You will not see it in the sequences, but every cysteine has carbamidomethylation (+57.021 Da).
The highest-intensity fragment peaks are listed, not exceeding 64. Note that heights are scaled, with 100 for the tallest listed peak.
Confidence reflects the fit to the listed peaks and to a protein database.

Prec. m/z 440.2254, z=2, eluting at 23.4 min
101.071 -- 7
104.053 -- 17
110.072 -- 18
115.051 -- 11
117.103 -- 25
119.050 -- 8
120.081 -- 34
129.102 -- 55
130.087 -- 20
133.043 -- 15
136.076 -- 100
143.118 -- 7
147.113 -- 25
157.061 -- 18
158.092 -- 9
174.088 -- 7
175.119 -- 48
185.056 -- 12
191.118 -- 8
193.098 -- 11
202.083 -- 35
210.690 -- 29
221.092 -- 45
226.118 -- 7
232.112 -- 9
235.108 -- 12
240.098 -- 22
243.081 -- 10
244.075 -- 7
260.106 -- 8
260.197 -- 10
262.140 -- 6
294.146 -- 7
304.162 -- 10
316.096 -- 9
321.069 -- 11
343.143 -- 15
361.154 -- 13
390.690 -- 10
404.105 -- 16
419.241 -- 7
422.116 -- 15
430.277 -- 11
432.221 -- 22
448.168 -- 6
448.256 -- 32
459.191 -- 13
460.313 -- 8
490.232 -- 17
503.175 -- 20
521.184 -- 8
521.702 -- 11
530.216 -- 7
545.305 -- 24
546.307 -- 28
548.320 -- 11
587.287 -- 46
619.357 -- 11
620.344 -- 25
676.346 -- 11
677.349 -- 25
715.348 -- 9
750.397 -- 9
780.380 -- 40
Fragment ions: 147.113 (y1), 260.197 (y2), 460.313 (y4), 620.344 (y5), 780.380 (y6), 390.690 (y6++), 260.106 (b2), 521.184 (b4), 129.102 (y1-H2O), 130.087 (y1-NH3), 503.175 (b4-H2O), 232.112 (a2), 133.043 (immonium C(cam))
Proposed peptide: VCCTVLK
Confidence: 0.99
PTMs: only the fixed ones
Formula: C36H66N10O11S2
Calculated monoisotopic mass: 878.4354 Da
Mass error: +1.0 ppm
Share of listed intensity explained: 22%
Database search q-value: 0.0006
From protein: Parkin coregulated gene protein (A0A1I8HRC5)
Species: Macrostomum lignano

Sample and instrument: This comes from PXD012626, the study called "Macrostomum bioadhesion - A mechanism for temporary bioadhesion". The material is from Macrostomum lignano. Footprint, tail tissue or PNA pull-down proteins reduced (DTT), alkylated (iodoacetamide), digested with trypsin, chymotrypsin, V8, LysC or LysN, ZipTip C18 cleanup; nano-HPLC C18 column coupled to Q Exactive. Sample details: strain: DV1; material: tail tissue; extract: deglycosylated. Digested with trypsin. Data were collected with HCD fragmentation on Q Exactive.